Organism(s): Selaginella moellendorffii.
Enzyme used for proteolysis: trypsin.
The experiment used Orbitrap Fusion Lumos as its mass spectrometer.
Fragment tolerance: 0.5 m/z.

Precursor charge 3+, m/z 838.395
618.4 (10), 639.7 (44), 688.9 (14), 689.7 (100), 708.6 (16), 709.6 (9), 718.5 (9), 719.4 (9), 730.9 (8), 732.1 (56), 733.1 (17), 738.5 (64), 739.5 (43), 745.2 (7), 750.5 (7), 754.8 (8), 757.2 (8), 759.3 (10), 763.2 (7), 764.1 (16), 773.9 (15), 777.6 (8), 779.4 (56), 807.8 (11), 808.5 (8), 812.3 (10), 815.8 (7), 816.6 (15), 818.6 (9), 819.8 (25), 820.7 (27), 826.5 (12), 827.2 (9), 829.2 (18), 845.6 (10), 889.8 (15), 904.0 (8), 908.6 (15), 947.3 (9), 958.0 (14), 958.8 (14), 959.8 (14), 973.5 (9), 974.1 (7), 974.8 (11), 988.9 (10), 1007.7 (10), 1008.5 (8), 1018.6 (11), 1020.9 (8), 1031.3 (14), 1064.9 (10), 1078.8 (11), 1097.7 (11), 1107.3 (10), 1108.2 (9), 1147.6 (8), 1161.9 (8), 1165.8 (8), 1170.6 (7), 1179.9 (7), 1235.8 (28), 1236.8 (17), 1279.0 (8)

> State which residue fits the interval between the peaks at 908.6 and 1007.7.
Gap 99.1: valine (V), residue mass 99.1.

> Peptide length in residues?
The peptide is 23 residues long.

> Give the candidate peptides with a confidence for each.
SRDDFESAVASLGGFEHGLYAER (prob. 99%)

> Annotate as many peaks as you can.
mz,ion
639.7,b12^2
708.6,y6
709.6,y6 iso1
718.5,y13^2
745.2,y14-H2O^2
750.5,b6
845.6,y7
908.6,b8
947.3,y18^2
974.8,y8
988.9,b19^2
1007.7,b9
1008.5,b9 iso1
1020.9,y19^2
1147.6,b11-H2O
1165.8,b11
1235.8,y11
1236.8,y11 iso1
1279.0,b12

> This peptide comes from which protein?
phosphoribosylaminoimidazole carboxylase (SELMODRAFT_121407, D8SNZ6), residues 168 to 190; the same sequence is also encoded elsewhere (other genes: 1).

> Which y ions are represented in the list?
y6, y7, y8, y11, y13, y18 and y19.

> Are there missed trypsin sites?
The peptide has 1, after R2.

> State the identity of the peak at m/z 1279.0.
At m/z 1279.0: b12, corresponding to the first 12 residues (SRDDFESAVASL), charge 1+.